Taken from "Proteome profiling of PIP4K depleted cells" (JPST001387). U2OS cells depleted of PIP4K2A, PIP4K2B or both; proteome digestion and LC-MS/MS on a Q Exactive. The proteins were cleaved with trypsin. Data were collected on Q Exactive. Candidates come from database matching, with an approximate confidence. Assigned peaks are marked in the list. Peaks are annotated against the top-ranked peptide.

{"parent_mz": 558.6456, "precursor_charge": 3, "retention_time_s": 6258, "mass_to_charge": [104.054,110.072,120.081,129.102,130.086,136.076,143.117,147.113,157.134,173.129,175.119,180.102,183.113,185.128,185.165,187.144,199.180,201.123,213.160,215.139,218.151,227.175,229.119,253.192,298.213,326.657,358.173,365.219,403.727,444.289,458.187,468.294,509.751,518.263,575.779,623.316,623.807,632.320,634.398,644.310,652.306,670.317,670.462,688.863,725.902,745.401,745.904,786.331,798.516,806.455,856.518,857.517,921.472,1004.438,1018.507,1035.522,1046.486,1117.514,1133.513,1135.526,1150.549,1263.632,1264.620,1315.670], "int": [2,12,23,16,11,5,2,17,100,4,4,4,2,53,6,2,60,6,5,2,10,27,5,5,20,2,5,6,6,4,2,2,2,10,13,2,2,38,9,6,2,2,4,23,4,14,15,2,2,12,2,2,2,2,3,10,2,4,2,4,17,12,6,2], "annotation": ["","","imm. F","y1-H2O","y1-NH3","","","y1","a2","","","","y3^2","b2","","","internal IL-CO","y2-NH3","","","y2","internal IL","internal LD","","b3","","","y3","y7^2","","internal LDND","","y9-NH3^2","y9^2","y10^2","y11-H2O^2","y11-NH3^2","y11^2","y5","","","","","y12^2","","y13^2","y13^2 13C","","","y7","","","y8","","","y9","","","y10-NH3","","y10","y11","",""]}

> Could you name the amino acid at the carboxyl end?
It is lysine (K).

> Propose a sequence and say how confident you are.
#1 AILILDNDGDRLFAK	0.99

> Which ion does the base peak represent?
For m/z 157.134, the assignment is a2: the first 2 residues (AI), charge 1+, minus CO.

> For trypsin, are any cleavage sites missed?
The number of missed sites is 1: after R11.

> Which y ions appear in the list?
y1, y2, y3, y5, y7, y8, y9, y10, y11, y12 and y13.

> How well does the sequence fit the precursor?
With a calculated m/z of 558.6455, the error comes to +0.1 ppm.